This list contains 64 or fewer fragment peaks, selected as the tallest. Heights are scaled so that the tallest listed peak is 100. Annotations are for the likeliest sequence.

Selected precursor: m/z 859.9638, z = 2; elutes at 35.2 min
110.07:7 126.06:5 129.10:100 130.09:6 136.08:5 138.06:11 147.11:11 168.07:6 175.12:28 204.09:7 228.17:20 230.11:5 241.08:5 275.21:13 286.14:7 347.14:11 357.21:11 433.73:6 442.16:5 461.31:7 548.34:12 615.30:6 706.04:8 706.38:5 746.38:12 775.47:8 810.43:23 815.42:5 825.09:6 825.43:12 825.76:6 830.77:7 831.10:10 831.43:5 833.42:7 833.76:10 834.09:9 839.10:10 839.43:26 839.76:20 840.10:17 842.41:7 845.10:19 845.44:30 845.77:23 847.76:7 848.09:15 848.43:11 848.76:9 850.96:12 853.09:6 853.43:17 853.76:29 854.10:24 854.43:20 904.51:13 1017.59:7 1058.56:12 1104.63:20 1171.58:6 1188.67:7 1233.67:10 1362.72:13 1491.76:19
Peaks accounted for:
y1	147.11
y2	275.21
y4	461.31
y5	548.34
y7	775.47
y8	904.51
y9	1017.59
y10	1104.63
y11	1233.67
y12	1362.72
y13	1491.76
y13++	746.38
y14++	810.43
b2	228.17
b3	357.21
b5	615.30
b7	815.42
b10	1171.58
y1-H2O	129.10
y1-NH3	130.09
p-H2O++	850.96
Best match: VKEEESLENISSVKK
Est. probability: 99%
Calculated mass: 1717.9098 Da
Precursor mass error: +1.9 ppm
Bond coverage: 12 of 14
Protein: Rab3 GTPase-activating protein catalytic subunit (RAB3GAP1, Q15042)
Precursor neutral mass: 1717.913 Da
Order taken from the database: N9-I10, S12-V13

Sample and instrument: Organism of origin: Homo sapiens. Conditions of this sample: material: bladder tissue; method: LC-MS/MS, Q Exactive HF. Protease: trypsin. Spectra were acquired by HCD fragmentation.